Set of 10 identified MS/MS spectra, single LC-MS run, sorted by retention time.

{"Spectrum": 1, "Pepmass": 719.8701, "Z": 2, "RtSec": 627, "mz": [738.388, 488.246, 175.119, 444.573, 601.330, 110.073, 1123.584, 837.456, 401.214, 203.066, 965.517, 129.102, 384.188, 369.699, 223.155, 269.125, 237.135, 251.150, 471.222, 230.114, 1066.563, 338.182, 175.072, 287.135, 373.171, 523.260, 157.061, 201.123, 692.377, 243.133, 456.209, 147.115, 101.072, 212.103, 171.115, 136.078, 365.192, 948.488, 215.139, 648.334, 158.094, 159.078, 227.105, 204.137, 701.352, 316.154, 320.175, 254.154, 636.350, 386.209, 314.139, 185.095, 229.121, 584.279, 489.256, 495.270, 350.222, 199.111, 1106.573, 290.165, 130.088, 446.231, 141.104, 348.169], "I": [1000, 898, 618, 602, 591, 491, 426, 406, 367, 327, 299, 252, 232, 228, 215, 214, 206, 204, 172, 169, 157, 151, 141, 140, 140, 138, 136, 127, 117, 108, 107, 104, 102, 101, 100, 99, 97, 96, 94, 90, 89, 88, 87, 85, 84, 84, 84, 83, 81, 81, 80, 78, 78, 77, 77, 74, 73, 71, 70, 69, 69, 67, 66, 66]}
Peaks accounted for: imm H = 110.073, y_1-NH3 = 158.094, a_2 = 175.072, y_1 = 175.119, IS internal = 201.123, b_2 = 203.066, TQ-H2O internal = 212.103, HI-CO internal = 223.155, TQ internal = 230.114, VH internal = 237.135, HI internal = 251.150, y_2-NH3 = 287.135, b_3 = 316.154, HIS internal = 338.182, QVH internal = 365.192, y_6++ = 369.699, b_4 = 373.171, y_3-NH3 = 384.188, y_3 = 401.214, b_5-H2O = 456.209, y_4-NH3 = 471.222, y_4 = 488.246, y_5 = 601.330, b_7 = 701.352, y_6 = 738.388, y_7 = 837.456, y_8-NH3 = 948.488, y_8 = 965.517, y_9 = 1066.563, y_10 = 1123.584
Peptide: SDIGTQVHISPER 99%
Share of listed intensity explained: 69%; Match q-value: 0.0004

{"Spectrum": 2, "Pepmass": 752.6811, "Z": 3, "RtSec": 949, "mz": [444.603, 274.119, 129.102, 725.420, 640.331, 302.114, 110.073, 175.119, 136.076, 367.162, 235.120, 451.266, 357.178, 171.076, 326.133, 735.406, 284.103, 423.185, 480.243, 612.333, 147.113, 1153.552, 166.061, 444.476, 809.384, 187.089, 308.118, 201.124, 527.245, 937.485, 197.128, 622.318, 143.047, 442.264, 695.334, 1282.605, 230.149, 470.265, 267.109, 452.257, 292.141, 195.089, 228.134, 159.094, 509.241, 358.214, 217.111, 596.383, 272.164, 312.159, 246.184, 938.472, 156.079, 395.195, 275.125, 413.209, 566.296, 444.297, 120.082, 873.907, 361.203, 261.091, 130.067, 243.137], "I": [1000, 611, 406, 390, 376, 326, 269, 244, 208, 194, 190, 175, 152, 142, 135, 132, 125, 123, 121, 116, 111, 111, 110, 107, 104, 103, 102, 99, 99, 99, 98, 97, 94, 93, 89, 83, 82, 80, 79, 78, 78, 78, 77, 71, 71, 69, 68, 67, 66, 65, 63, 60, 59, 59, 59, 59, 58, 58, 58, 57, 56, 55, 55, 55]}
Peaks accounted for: imm H = 110.073, imm Y = 136.076, imm W = 159.094, y_1 = 175.119, a_2 = 274.119, b_2-H2O = 284.103, PHG internal = 292.141, b_2 = 302.114, PHGM internal = 423.185, y_3 = 451.266, y_4 = 566.296, y_5 = 695.334, y_6 = 809.384, y_7 = 937.485, y_9 = 1153.552, y_10 = 1282.605
Peptide: DWIPHGMHETDKNEDIYR 99%
Share of listed intensity explained: 31%; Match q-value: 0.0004

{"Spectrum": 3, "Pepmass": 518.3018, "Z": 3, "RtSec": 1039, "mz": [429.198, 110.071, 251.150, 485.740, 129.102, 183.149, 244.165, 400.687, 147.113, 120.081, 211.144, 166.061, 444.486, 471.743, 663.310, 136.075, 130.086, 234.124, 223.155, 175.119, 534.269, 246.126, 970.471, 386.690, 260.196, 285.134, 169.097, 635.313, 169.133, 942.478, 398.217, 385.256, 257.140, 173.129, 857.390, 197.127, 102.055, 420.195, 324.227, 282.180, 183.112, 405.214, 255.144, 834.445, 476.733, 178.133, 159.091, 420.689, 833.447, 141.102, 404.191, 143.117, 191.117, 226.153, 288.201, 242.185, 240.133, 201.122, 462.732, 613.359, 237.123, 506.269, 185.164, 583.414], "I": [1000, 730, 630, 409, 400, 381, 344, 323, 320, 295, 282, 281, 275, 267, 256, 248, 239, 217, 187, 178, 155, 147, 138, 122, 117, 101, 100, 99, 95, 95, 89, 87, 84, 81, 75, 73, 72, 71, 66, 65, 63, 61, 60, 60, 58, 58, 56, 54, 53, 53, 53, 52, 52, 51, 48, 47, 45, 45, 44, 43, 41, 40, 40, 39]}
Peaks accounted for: imm E = 102.055, imm H = 110.071, imm F = 120.081, y_1-H2O = 129.102, y_1-NH3 = 130.086, y_1 = 147.113, LP-CO internal = 183.149, LP internal = 211.144, y_2-H2O = 242.185, y_2 = 260.196, LPI internal = 324.227, b_6++ = 400.687, b_7-H2O++ = 420.195, b_7-NH3++ = 420.689, b_7++ = 429.198, b_8-H2O++ = 476.733, b_8++ = 485.740, a_4 = 506.269, b_4 = 534.269, y_5 = 583.414, a_5 = 635.313, b_5 = 663.310, b_7 = 857.390, a_8 = 942.478, b_8 = 970.471
Peptide: RFTEEHGLPIILK 99%
Share of listed intensity explained: 55%; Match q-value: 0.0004

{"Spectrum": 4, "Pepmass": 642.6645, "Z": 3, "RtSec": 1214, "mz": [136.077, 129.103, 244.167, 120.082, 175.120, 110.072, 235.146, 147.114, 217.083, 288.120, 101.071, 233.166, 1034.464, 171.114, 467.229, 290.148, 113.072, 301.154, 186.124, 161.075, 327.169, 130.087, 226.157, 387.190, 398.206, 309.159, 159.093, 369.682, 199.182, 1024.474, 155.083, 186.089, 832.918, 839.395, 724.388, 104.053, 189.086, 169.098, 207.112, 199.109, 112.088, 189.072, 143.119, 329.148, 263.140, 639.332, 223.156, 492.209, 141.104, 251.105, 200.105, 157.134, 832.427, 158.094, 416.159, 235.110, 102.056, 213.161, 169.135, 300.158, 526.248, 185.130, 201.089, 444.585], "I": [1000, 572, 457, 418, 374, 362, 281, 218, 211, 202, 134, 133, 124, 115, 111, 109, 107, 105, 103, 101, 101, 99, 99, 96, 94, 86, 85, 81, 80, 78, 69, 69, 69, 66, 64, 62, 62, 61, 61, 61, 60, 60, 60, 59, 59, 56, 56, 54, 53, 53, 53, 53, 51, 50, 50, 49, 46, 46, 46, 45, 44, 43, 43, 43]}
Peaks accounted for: imm E = 102.056, imm R-NH3 = 112.088, imm Y = 136.077, y_1-NH3 = 158.094, y_1 = 175.120, a_2 = 235.146, b_2 = 263.140, SEA internal = 288.120, EAV internal = 300.158, y_5++ = 369.682, SEAV internal = 387.190, y_3 = 467.229, y_8++ = 526.248, y_10++ = 639.332, y_12++ = 724.388, y_14++ = 832.427, y_8-NH3 = 1034.464
Peptide: VYSEAVLLPTDRDYER 90%
Share of listed intensity explained: 34%; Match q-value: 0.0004

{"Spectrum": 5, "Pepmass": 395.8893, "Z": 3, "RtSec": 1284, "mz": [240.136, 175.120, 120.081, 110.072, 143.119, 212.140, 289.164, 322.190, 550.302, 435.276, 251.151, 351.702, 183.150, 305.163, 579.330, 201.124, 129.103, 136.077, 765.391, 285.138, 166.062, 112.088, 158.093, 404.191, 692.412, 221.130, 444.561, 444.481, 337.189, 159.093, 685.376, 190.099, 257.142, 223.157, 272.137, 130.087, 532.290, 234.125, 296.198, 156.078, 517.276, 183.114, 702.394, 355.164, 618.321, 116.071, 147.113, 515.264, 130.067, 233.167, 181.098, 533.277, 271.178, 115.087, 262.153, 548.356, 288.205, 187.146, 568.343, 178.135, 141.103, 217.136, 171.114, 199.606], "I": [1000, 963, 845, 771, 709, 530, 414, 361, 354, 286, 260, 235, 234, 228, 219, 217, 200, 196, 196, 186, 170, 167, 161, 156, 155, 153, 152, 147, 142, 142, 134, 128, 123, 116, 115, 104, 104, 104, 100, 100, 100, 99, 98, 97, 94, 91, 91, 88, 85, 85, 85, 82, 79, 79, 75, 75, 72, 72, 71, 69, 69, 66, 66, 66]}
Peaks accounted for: imm H = 110.072, imm R-NH3 = 112.088, imm F = 120.081, a_2 = 143.119, y_1-NH3 = 158.093, b_2 = 171.114, y_1 = 175.120, y_2-NH3 = 272.137, y_2 = 289.164, y_3 = 404.191, y_4 = 517.276, y_5 = 618.321, y_6 = 765.391
Peptide: GLLHFTLDNR 99%
Share of listed intensity explained: 36%; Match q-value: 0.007

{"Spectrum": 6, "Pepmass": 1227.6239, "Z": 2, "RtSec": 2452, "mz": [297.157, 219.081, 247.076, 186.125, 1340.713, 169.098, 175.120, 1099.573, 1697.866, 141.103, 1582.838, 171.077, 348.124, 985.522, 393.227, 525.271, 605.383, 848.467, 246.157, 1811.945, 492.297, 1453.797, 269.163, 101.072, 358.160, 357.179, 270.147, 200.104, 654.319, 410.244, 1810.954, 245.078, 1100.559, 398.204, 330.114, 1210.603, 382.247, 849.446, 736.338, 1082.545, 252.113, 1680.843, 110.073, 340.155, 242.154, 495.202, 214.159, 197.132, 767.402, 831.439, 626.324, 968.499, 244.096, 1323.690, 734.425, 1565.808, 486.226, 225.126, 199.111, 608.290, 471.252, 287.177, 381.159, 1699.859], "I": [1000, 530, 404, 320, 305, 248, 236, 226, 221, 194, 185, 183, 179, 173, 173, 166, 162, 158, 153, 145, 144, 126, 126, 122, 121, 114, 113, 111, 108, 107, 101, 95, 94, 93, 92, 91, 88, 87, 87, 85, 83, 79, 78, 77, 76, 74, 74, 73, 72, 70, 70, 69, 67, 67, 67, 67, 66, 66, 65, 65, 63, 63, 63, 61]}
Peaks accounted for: imm Q = 101.072, imm H = 110.073, PA-CO internal = 141.103, PA internal = 169.098, y_1 = 175.120, TP internal = 199.111, AQ internal = 200.104, a_2 = 219.081, NE internal = 244.096, DE internal = 245.078, y_2 = 246.157, b_2 = 247.076, NH internal = 252.113, TPA internal = 270.147, PAQ internal = 297.157, b_3-H2O = 330.114, IDE-H2O internal = 340.155, b_3 = 348.124, QID internal = 357.179, IDE internal = 358.160, y_3 = 393.227, TPAQ internal = 398.204, PAQI internal = 410.244, QIDE internal = 486.226, y_4 = 492.297, PAQID internal = 525.271, y_5 = 605.383, y_6 = 734.425, y_7-NH3 = 831.439, y_7 = 848.467, y_14++ = 849.446, y_8-NH3 = 968.499, y_8 = 985.522, y_9-NH3 = 1082.545, y_9 = 1099.573, y_10-NH3 = 1210.603, y_11-NH3 = 1323.690, y_11 = 1340.713, y_12 = 1453.797, y_13-NH3 = 1565.808, y_13 = 1582.838, y_14-NH3 = 1680.843, y_14 = 1697.866, y_15 = 1810.954, y_15 isotope = 1811.945
Peptide: DMTPAQIDEILQNHNEIVFAR 99%
Share of listed intensity explained: 80%; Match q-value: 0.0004

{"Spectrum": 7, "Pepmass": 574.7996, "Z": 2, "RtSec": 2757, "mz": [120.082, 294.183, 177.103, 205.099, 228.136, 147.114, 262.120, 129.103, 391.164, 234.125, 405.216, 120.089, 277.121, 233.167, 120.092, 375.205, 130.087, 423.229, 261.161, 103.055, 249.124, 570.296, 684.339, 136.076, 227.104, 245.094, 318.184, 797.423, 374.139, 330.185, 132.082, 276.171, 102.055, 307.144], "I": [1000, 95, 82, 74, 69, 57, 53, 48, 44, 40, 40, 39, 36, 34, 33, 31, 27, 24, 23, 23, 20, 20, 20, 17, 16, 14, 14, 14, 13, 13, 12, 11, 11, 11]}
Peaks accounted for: imm E = 102.055, imm F = 120.082, y_1-H2O = 129.103, y_1-NH3 = 130.087, y_1 = 147.114, a_2 = 177.103, b_2 = 205.099, LN internal = 228.136, FL-CO internal = 233.167, NF-CO internal = 234.125, FE-CO internal = 249.124, FL internal = 261.161, NF internal = 262.120, y_2-H2O = 276.171, FE internal = 277.121, y_2 = 294.183, GFL internal = 318.184, FLN internal = 375.205, NFE internal = 391.164, y_3-H2O = 405.216, y_3 = 423.229, y_4 = 570.296, y_5 = 684.339, y_6 = 797.423
Peptide: FGFLNFEFK 99%
Share of listed intensity explained: 91%; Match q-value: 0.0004

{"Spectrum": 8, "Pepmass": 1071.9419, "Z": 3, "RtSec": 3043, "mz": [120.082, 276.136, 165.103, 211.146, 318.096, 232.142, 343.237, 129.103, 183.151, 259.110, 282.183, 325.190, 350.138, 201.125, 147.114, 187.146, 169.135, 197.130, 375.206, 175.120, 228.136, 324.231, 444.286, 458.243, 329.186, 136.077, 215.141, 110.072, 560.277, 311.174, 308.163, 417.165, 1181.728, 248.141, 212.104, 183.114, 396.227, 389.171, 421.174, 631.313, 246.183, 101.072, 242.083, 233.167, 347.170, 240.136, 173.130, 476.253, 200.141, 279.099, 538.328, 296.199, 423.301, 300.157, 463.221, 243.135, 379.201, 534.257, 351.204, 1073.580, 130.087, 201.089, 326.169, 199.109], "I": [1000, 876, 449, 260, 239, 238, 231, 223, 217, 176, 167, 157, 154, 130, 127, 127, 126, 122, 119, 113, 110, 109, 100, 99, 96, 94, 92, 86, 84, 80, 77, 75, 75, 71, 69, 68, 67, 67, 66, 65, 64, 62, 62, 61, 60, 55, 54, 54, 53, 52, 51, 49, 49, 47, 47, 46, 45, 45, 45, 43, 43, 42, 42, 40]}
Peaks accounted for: imm Q = 101.072, imm F = 120.082, y_1-H2O = 129.103, y_1-NH3 = 130.087, imm Y = 136.077, y_1 = 147.114, y_2 = 246.183, a_2 = 248.141, b_2-NH3 = 259.110, b_2 = 276.136, PLA internal = 282.183, DAI internal = 300.157, QVT-H2O internal = 311.174, PIL internal = 324.231, INP internal = 325.190, QVT internal = 329.186, y_3 = 343.237, AYD internal = 350.138, b_3 = 375.206, NPLA internal = 396.227, AYDA internal = 421.174, PILV internal = 423.301, y_4 = 444.286, b_4-H2O = 458.243, LAYD internal = 463.221, b_4 = 476.253, PILVD internal = 538.328, PLAYD internal = 560.277, PLAYDA internal = 631.313, y_11 = 1181.728
Peptide: FQVTINPLAYDAIIESEKPILVDTVTPVK 90%
Share of listed intensity explained: 57%; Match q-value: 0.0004

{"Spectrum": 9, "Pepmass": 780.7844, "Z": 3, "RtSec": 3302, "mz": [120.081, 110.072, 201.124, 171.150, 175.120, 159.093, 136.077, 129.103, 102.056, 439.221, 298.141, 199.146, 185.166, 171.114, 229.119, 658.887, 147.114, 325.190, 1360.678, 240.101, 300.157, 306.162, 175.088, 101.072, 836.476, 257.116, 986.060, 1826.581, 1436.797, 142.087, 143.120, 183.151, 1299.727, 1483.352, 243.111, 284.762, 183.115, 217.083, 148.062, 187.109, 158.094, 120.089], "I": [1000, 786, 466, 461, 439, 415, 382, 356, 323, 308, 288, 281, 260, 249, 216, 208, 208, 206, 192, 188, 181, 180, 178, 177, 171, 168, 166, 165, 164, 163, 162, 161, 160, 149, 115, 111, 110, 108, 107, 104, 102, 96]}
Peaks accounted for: imm Q = 101.072, b_1 = 142.087, y_1-NH3 = 158.094, imm W = 159.093, y_1 = 175.120, a_2 = 229.119, GQG internal = 243.111, b_2 = 257.116, PLN internal = 325.190, b_4-H2O = 439.221, y_11++ = 658.887, y_15++ = 836.476, y_18++ = 986.060, y_11-NH3 = 1299.727
Peptide: (+42.01)-VDLSVLGQGIPLNPLPAWRPR 90%
Share of listed intensity explained: 29%; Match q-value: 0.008

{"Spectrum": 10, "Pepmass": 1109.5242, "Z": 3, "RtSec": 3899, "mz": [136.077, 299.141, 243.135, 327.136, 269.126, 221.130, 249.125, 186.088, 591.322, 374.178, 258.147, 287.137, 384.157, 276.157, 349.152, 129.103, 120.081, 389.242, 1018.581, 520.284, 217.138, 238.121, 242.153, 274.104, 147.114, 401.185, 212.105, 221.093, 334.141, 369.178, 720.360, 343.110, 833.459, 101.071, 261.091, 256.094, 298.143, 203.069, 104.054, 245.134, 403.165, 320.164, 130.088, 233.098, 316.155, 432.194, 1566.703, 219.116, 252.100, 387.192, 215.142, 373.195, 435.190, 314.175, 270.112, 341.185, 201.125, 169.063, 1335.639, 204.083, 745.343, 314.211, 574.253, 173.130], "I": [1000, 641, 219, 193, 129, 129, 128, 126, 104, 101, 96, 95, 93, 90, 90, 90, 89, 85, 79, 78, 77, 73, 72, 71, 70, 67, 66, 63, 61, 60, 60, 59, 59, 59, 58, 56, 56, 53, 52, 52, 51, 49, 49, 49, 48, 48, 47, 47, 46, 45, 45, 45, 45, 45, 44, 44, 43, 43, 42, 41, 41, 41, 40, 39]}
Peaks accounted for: imm Q = 101.071, imm M = 104.054, imm F = 120.081, y_1-H2O = 129.103, y_1-NH3 = 130.088, imm Y = 136.077, y_1 = 147.114, SI-CO internal = 173.130, GQ internal = 186.088, SI internal = 201.125, DS internal = 203.069, LE-CO internal = 215.142, ML-CO internal = 217.138, FA internal = 219.116, YG internal = 221.093, TF-CO internal = 221.130, EM-CO internal = 233.098, LQ internal = 242.153, LE internal = 243.135, ML internal = 245.134, TF internal = 249.125, ADS-H2O internal = 256.094, y_2-H2O = 258.147, EM internal = 261.091, GQT-H2O internal = 269.126, ADS internal = 274.104, y_2 = 276.157, GQT internal = 287.137, DSI-H2O internal = 298.143, a_2 = 299.141, LEA internal = 314.175, SIL internal = 314.211, DSI internal = 316.155, TFA internal = 320.164, b_2 = 327.136, FAD internal = 334.141, YGQ internal = 349.152, MLQ internal = 373.195, LEM internal = 374.178, b_3 = 384.157, ADSI internal = 387.192, y_3 = 389.242, TFAD internal = 435.190, y_4 = 520.284, y_5 = 591.322, y_6 = 720.360, y_7 = 833.459, y_9 = 1018.581, y_12 = 1335.639, y_14 = 1566.703
Peptide: YYGQTFADSILEMLQC(+57.02)ASDDGKLEAMLEK 90%
Share of listed intensity explained: 88%; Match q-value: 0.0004

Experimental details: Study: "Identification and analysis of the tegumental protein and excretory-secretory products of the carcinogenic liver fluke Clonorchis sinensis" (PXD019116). Species in the dataset: Rattus norvegicus and Clonorchis sinensis. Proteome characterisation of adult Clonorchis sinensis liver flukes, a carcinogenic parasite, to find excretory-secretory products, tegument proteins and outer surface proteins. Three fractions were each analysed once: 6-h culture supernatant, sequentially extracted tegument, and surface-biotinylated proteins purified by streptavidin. Proteins in urea lysis buffer were acetone precipitated, reduced, alkylated and trypsin digested, then desalted on Strata X SPE. NanoLC (EASY-nLC 1000, C18) coupled to an LTQ Orbitrap Elite, data-dependent top-20 HCD. Sample details: time: adult stage. Digest: trypsin. The peptides were measured on LTQ Orbitrap Elite.